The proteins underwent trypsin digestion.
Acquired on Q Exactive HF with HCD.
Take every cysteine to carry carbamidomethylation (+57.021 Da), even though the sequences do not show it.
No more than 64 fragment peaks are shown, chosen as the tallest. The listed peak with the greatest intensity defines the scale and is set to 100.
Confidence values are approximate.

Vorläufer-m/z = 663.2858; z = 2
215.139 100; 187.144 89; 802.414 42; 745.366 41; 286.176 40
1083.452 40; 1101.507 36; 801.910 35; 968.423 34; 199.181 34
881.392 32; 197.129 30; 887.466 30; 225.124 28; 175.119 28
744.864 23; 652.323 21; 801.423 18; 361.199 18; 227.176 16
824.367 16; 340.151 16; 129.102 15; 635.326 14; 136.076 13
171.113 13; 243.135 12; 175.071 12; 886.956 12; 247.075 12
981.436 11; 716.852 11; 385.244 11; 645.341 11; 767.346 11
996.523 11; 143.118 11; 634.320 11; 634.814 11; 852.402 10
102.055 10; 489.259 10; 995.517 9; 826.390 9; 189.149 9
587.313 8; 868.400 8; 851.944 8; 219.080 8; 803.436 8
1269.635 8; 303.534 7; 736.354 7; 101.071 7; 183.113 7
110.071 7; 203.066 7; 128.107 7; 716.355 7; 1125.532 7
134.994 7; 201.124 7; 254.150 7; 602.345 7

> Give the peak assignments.
175.119 (y(1) +R) | 361.199 (y(2) +W) | 489.259 (y(3) +Q) | 652.323 (y(4) +Y) | 767.346 (y(5) +D) | 824.367 (y(6) +G) | 881.392 (y(7) +G) | 968.423 (y(8) +S) | 1083.452 (y(9) +D) | 243.135 (b(2) +EL) | 225.124 (b(2)-H2O) | 340.151 (b(3)-H2O) | 102.055 (a(1)) | 215.139 (a(2)) | 101.071 (immonium Q) | 136.076 (immonium Y)

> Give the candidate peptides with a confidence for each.
ELDSGGDYQWR
Estimated confidence: fairly confident, 90%

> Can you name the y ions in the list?
y1, y2, y3, y4, y5, y6, y7, y8 and y9.

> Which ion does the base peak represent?
m/z 215.139 = a(2); the first 2 residues (EL), charge 1+, minus CO.

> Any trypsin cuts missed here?
None were missed.

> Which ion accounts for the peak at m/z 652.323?
m/z 652.323 represents y(4), namely the last 4 residues (YQWR), charge 1+.